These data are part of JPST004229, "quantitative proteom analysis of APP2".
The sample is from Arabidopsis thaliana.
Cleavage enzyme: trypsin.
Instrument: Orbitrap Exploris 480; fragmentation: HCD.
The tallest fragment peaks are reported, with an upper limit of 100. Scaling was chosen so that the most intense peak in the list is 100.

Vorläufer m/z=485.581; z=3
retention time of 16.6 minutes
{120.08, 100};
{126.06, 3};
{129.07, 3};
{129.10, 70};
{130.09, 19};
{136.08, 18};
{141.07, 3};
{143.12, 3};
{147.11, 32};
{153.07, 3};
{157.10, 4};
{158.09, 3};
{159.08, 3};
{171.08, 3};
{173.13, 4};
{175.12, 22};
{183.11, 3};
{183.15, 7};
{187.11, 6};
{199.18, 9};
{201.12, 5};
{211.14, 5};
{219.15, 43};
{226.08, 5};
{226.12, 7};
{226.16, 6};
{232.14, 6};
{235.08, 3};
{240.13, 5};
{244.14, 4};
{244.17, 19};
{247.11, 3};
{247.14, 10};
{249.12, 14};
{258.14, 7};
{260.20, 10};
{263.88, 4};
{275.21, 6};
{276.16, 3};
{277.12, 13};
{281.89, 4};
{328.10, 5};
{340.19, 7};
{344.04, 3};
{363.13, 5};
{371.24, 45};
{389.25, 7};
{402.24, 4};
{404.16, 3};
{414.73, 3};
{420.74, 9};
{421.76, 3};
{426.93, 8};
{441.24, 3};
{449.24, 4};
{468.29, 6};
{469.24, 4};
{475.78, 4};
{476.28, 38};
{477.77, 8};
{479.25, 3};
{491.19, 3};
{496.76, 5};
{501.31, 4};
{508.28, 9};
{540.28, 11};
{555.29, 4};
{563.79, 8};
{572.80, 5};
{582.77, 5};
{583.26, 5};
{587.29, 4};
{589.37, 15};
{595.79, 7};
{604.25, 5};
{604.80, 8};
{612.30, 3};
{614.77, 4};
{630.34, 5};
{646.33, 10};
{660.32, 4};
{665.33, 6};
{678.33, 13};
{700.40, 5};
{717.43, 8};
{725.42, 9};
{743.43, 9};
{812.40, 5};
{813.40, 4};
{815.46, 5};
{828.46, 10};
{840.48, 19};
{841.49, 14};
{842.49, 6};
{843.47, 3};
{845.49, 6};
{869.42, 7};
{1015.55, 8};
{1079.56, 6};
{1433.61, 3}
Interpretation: VFESM(+15.99)QQLSNKK
Chance of being right: 0.99
Modified residues: oxidation on M5
Calculated mass: 1453.7235 Da
Share of listed intensity explained: 53%
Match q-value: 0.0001
Peak assignments: 147.11 y1, 275.21 y2, 389.25 y3, 476.28 y4, 589.37 y5, 717.43 y6, 845.49 y7, 496.76 y8++, 1079.56 y9, 540.28 y9++, 604.80 y10++, 678.33 y11++, 247.14 b2, 129.10 y1-H2O, 130.09 y1-NH3, 371.24 y3-H2O, 700.40 y6-NH3, 828.46 y7-NH3, 414.73 y7-NH3++, 508.28 y9-CH4SO++, 572.80 y10-CH4SO++, 595.79 y10-H2O++, 646.33 y11-CH4SO++, 219.15 a2, 404.16 internal M(+15.99)QQ, 491.19 internal SM(+15.99)QQ, 120.08 Imm-F